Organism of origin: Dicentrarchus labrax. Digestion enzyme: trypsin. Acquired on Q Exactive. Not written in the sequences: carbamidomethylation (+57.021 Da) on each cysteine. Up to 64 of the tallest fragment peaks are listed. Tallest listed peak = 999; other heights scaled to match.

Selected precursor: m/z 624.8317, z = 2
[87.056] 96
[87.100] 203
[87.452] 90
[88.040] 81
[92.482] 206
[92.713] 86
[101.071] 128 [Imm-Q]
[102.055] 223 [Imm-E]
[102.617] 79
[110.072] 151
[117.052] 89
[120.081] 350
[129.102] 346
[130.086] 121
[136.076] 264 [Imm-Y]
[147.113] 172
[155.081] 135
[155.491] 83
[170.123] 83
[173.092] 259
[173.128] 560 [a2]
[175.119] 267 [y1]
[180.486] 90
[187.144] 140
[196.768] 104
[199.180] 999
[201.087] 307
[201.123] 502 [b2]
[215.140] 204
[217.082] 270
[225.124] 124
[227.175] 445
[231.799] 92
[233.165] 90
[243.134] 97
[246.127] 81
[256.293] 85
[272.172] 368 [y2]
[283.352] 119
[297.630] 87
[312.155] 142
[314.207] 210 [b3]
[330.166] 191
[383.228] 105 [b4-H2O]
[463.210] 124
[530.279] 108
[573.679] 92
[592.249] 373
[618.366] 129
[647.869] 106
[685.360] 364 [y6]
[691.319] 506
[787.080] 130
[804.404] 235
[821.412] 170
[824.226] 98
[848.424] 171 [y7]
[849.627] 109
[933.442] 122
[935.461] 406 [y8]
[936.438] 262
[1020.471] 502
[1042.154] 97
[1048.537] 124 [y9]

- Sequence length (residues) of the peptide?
  Its length is 11 residues.

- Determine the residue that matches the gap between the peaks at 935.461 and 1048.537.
  That is a gap of 113.076, so it matches leucine or isoleucine (L/I) (residue mass 113.084).

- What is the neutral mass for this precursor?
  1247.649 Da, calculated as (m/z − 1.00728) × 2.

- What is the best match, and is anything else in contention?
  SILSYGVQEPR (prob. 0.99)

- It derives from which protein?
  E3 ubiquitin-protein ligase (ubr1, A0A8C4GMN2), residues 1266 to 1276.

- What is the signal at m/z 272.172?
  For m/z 272.172, the assignment is y2: the last 2 residues (PR), charge 1+.